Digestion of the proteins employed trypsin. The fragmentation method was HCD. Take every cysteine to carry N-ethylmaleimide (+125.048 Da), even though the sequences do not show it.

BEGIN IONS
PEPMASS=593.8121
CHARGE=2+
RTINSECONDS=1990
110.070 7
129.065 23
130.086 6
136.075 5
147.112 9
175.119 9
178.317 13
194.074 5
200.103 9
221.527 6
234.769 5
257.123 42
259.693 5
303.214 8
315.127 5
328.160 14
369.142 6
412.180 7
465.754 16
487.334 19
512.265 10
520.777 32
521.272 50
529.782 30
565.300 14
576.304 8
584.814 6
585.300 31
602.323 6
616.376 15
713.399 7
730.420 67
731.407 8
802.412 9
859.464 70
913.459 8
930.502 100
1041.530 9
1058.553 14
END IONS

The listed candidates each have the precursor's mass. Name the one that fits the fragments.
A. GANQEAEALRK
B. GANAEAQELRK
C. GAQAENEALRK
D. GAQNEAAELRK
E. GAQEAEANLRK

C; GAQAENEALRK. How many b and y ions match? 8 for A, 6 for B, 14 for C, 10 for D and 10 for E.

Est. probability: 0.99
Identified fragments:
| m/z | ion |
|---|---|
| 930.502 | y8 |
| 859.464 | y7 |
| 730.420 | y6 |
| 521.272 | y9-NH3++ |
| 257.123 | b3 |
| 520.777 | y9-H2O++ |
| 585.300 | precursor-NH3++ |
| 529.782 | y9++ |
| 129.065 | b2 |
| 487.334 | y4 |
| 465.754 | y8++ |
| 616.376 | y5 |
| 1058.553 | y9 |
| 328.160 | b4 |
| 565.300 | y10++ |
| 1041.530 | y9-NH3 |
| 200.103 | int AQ |
| 147.112 | y1 |
| 303.214 | y2 |
| 713.399 | y6-NH3 |
| 130.086 | y1-NH3 |
| 315.127 | int AEN |